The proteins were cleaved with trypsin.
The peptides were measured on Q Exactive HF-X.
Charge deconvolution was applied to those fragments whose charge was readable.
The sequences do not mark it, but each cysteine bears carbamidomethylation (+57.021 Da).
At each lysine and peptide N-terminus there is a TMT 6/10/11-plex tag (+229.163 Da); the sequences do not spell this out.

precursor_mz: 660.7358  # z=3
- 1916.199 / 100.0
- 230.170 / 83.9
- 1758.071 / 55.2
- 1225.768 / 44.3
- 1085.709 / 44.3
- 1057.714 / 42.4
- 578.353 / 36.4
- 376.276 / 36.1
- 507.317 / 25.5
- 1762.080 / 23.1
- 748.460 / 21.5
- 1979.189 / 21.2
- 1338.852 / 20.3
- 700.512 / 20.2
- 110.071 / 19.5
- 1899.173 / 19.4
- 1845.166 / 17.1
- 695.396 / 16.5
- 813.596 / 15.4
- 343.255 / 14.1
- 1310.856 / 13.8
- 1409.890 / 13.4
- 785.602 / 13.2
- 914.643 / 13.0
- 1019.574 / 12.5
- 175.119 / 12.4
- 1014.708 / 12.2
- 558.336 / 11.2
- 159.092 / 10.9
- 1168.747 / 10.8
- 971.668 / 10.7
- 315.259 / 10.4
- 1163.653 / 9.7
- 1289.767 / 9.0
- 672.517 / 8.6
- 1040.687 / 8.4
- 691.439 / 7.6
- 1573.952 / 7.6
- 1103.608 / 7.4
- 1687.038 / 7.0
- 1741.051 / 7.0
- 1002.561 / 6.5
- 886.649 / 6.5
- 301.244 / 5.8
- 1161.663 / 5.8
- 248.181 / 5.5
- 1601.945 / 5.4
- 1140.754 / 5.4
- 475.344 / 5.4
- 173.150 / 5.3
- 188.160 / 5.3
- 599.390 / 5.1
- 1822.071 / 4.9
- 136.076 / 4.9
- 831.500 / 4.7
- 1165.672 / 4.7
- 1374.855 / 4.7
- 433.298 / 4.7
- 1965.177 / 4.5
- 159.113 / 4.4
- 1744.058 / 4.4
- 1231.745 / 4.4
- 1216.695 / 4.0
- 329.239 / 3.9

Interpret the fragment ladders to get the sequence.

Precursor at m/z 660.7358 and 3+, hence neutral mass 1979.186 Da.

From the C-terminus, the y series, with water plus one proton (19.018) as its origin:
y1 376.276: +357.258 = K(+229.16)
y2 507.317: +131.041 = M
y3 578.353: +71.036 = A
y4 691.439: +113.086 = L/I
y5 748.460: +57.021 = G
Difference between MH+ and the last y ion: 1231.73 = an unread stretch

The b series is read from the N-terminus and starts from a proton (1.007):
b1 343.255: +342.248 = L/I with the terminal +229.16
b2 700.512: +357.257 = K(+229.16)
b3 813.596: +113.084 = L/I
b4 914.643: +101.047 = T
b5 971.668: +57.025 = G
b6 1085.709: +114.041 = N
b8 1289.767: +204.058 = a gap that may be G + M(+15.99) (this step gives no order)

Between the cleavages of b 1085.709 and y 748.460, by the precursor mass: 147.03 = M(+15.99)

The peptide comes out as LKITGNM[+15.9949]GLAMK, calculated mass 1979.188 Da. Telling L from I takes more than these masses.

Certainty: 99%
Ions assigned: 376.276 (y1), 507.317 (y2), 578.353 (y3), 691.439 (y4), 748.460 (y5), 343.255 (b1), 700.512 (b2), 813.596 (b3), 914.643 (b4), 971.668 (b5), 1085.709 (b6), 1289.767 (b8), 831.500 (y6-CH4SO), 1002.561 (y8-CH4SO), 1103.608 (y9-CH4SO), 1216.695 (y10-CH4SO), 1573.952 (y11-CH4SO), 1168.747 (b7-CH4SO), 1225.768 (b8-CH4SO), 1338.852 (b9-CH4SO), 1409.890 (b10-CH4SO), 315.259 (a1), 672.517 (a2), 785.602 (a3), 886.649 (a4), 1057.714 (a6), 230.170 (tag ion)